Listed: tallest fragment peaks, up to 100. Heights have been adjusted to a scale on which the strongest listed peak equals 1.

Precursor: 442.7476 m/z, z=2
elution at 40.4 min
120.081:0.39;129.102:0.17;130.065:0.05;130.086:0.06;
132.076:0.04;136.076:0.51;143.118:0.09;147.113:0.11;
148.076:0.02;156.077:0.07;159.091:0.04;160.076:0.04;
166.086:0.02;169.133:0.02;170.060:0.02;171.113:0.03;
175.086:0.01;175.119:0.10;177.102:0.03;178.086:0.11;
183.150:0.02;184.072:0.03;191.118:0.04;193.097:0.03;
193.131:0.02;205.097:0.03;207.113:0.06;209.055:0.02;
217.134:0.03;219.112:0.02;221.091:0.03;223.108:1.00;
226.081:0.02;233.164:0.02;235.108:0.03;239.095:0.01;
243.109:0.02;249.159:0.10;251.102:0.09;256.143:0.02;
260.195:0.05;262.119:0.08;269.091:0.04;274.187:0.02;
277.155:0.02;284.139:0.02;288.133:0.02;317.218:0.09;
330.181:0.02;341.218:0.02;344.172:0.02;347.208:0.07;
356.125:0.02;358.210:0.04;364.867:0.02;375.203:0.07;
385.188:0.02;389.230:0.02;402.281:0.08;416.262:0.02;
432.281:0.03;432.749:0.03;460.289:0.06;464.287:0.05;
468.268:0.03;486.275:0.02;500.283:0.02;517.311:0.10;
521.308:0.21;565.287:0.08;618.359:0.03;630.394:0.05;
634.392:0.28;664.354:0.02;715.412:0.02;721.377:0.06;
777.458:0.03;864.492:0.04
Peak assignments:
147.11	y1 +K
260.20	y2 +L
317.22	y3 +G
464.29	y4 +F
521.31	y5 +G
634.39	y6 +L
251.10	b2 +SY
129.10	y1-H2O
130.09	y1-NH3
223.11	a2
143.12	int(LG-CO)
171.11	int(LG)
177.10	int(GF-CO)
205.10	int(GF)
249.16	int(YL-CO)
262.12	int(GFG)
277.16	int(YL)
375.20	int(LGFG)
120.08	F immonium
136.08	Y immonium
Rank 1: SYLGFGLK
Confidence in the match: 99%
Mods: none | Elemental formula: C43H65N9O11 | Mass error: +0.3 ppm | Bonds covered: 6 of 7 | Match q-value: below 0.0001 | From protein: Ectonucleoside triphosphate diphosphohydrolase 5 (Entpd5, Q9WUZ9) | Location: 240-247 | Species: Mus musculus | Peptide ends: one end was not made by the enzyme | Residues whose order the peaks leave open: S1-Y2

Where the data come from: Taxon: Mus musculus. Recorded for this sample: material: kidney mitochondrial membranes; genotype: wild type; health: healthy; time: age 4-5 weeks. The digestion used trypsin. Precursors were fragmented using HCD; instrument: Q Exactive HF.